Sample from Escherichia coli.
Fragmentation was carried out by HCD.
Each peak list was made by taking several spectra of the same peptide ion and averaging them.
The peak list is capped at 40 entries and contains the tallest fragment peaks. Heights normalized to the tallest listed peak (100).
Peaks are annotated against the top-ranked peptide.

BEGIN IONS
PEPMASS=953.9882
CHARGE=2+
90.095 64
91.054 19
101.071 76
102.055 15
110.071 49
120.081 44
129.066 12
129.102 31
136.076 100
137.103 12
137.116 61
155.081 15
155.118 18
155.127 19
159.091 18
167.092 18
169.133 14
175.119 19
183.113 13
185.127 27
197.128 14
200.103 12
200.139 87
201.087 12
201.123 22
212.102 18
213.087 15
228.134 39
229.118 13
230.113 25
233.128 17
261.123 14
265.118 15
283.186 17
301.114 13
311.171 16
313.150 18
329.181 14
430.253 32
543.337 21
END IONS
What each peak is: 101.071 a1, 120.081 imm. F, 129.066 b1, 129.102 y1-H2O, 200.139 a2, 201.123 y2-NH3, 228.134 b2, 311.171 b3-H2O, 329.181 b3
Likeliest peptide: (+57.02)-AVTQTAQAC(+57.02)D(+57.02)LVIFGAK (possible)